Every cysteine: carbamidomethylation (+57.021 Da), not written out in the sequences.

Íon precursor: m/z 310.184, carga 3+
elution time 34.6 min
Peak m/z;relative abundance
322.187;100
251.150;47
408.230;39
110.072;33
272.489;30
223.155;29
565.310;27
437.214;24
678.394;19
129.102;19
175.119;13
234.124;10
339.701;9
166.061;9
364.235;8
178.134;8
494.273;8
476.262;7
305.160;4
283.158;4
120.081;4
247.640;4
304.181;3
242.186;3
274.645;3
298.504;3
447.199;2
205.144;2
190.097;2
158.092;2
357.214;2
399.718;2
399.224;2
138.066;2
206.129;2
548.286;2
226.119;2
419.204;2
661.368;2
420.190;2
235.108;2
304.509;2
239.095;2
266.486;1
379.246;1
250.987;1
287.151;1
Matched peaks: immonium H (110.072) | immonium F (120.081) | y1-NH3 (158.092) | y1 (175.119) | a2 (223.155) | int LK (242.186) | b2 (251.150) | y6+++ (272.489) | y4-NH3++ (274.645) | y4++ (283.158) | b5++ (304.181) | precursor-NH3+++ (304.509) | y2-NH3 (305.160) | y2 (322.187) | y5++ (339.701) | int LKD (357.214) | b3 (364.235) | int HLK (379.246) | y6-H2O++ (399.224) | y6-NH3++ (399.718) | y6++ (408.230) | y3-H2O (419.204) | y3-NH3 (420.190) | y3 (437.214) | int HLKD (494.273) | y4-NH3 (548.286) | y4 (565.310) | y5-NH3 (661.368) | y5 (678.394)
Best hit: LHLKDFR (prob. 99%)
Mods: none
Share of listed intensity explained: 84%
Protein: Transmembrane protein 51 (TMEM51, Q9NW97)
Order taken from the database: none

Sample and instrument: This sample is of Homo sapiens origin. Digestion of the proteins employed trypsin. The fragments were produced by HCD.